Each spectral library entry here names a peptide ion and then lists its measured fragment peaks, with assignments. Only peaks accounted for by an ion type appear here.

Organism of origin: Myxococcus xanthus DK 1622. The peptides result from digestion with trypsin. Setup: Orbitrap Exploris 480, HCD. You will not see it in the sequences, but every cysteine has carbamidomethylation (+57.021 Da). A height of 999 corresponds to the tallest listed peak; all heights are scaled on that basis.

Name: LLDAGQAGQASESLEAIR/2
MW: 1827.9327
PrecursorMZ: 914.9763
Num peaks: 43
257.124 146 int(AGQ)
288.204 93 y2+
300.156 41 int(LDA)
328.161 78 int(AGQA)
342.202 301 b3+
357.176 85 int(LDAG)
359.240 203 y3+
372.149 102 int(DAGQ)
385.244 65 a4+
413.242 117 b4+
470.259 59 b5+
488.284 132 y4+
580.305 41 b6-H2O+
581.297 55 b6-NH3+
598.322 177 b6+
601.365 60 y5+
651.347 65 b7-H2O+
652.334 40 b7-NH3+
669.357 183 b7+
688.399 158 y6+
709.357 61 b8-NH3+
726.379 48 b8+
744.381 41 y15++
744.877 46 y15++ M+1
792.876 33 y16-H2O++
801.895 51 y16++
817.441 131 y7+
836.422 33 b9-H2O+
854.428 68 b9+
904.473 427 y8+
905.964 53 parent-H2O++
906.467 180 parent-NH3++
975.511 545 y9+
1103.569 210 y10+
1143.568 83 y11-NH3+
1160.590 999 y11+
1214.601 38 y12-NH3+
1231.628 777 y12+
1342.658 46 y13-NH3+
1359.693 186 y13+
1416.715 349 y14+
1487.744 80 y15+
1602.781 123 y16+
Chance of being right: 0.99

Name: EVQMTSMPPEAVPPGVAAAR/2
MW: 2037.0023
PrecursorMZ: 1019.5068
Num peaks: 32
260.108 16 int(QM)
339.167 55 b3-H2O+
343.145 23 int(QMT-H2O)
357.177 71 b3+
361.155 22 int(QMT)
388.230 13 y4+
395.192 29 int(PPEA)
470.209 12 b4-H2O+
488.217 42 b4+
494.261 115 int(PPEAV)
571.257 31 b5-H2O+
589.265 40 b5+
616.343 300 y13++
641.378 14 y7+
658.286 92 b6-H2O+
676.295 36 b6+
721.397 13 y8-NH3+
738.426 392 y8+
789.328 83 b7-H2O+
807.340 41 b7+
837.496 36 y9+
908.532 32 y10+
1037.576 14 y11+
1134.627 77 y12+
1214.651 15 y13-NH3+
1231.679 999 y13+
1282.573 13 b12-H2O+
1300.595 16 b12+
1362.717 73 y14+
1449.755 83 y15+
1550.802 44 y16+
1681.841 12 y17+
Chance of being right: 0.99

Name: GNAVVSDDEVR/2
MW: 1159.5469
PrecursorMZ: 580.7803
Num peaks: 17
274.187 66 y2+
314.182 92 a4+
324.164 17 b4-H2O+
325.150 62 b4-NH3+
342.177 163 b4+
403.230 53 y3+
410.195 21 y7++
413.250 22 a5+
424.219 20 b5-NH3+
441.242 25 b5+
518.259 70 y4+
633.282 81 y5+
720.316 611 y6+
801.371 14 y7-H2O+
819.384 999 y7+
918.454 253 y8+
989.488 73 y9+
Chance of being right: 0.99